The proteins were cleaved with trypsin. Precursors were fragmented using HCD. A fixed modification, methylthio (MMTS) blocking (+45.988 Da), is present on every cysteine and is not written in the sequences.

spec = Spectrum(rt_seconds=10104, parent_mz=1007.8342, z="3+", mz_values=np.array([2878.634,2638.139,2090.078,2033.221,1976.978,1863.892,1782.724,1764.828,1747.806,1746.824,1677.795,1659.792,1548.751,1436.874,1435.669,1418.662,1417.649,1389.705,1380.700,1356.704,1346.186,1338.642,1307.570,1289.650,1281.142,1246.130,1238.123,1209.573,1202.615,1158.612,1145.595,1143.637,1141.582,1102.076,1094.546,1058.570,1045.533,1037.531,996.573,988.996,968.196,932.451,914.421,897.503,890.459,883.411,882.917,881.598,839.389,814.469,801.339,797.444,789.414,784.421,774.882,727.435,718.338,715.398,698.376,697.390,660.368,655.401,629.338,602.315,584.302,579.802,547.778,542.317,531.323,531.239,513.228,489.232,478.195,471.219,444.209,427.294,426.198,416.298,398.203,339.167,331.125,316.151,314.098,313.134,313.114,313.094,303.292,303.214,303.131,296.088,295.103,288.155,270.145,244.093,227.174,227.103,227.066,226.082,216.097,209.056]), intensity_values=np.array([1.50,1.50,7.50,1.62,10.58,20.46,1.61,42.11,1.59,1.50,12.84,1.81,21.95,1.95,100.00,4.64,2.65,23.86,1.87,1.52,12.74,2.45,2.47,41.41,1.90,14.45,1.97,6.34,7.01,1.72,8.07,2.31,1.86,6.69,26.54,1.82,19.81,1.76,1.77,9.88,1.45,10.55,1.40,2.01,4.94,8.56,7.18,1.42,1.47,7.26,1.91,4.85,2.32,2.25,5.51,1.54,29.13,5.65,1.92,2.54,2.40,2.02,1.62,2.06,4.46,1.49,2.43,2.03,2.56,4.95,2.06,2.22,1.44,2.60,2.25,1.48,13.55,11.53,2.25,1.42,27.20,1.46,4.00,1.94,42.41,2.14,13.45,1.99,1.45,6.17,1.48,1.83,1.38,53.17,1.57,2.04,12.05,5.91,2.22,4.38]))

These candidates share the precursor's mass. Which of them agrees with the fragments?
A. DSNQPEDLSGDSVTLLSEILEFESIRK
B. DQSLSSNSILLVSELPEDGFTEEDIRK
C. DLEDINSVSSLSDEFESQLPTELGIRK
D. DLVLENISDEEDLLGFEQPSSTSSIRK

DQSLSSNSILLVSELPEDGFTEEDIRK, candidate B. Tally of matched b and y ions: 2 for A, 33 for B, 2 for C and 3 for D.

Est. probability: 99%
Fragment ions: 216.097 [a2]; 226.082 [b2-18]; 227.066 [b2-17]; 227.103 [int(PE)]; 227.174 [int(IL)]; 244.093 [b2]; 270.145 [int(SLS-18)]; 288.155 [int(SLS)]; 303.131 [a3]; 303.214 [y2]; 313.114 [b3-18]; 314.098 [b3-17]; 316.151 [int(VSE)]; 331.125 [b3]; 416.298 [y3]; 426.198 [b4-18]; 427.294 [int(SILL)]; 444.209 [b4]; 513.228 [b5-18]; 531.239 [b5]; 531.323 [y4]; 547.778 [y9^2+]; 660.368 [y5]; 718.338 [y12^2+]; 774.882 [y13^2+]; 789.414 [y6]; 801.339 [b8-18]; 882.917 [y15^2+]; 890.459 [y7]; 914.421 [b9-18]; 932.451 [y16^2+]; 988.996 [y17^2+]; 1037.531 [y8]; 1094.546 [y9]; 1102.076 [y19^2+]; 1141.582 [b11-17]; 1145.595 [y20^2+]; 1202.615 [y21^2+]; 1209.573 [y10]; 1246.130 [y22^2+]; 1281.142 [y23-17^2+]; 1289.650 [y23^2+]; 1346.186 [y24^2+]; 1380.700 [y25-18^2+]; 1389.705 [y25^2+]; 1417.649 [y12-18]; 1435.669 [y12]; 1548.751 [y13]; 1659.792 [y14-18]; 1677.795 [y14]; 1746.824 [y15-18]; 1747.806 [y15-17]; 1764.828 [y15]; 1863.892 [y16]; 1976.978 [y17]; 2090.078 [y18]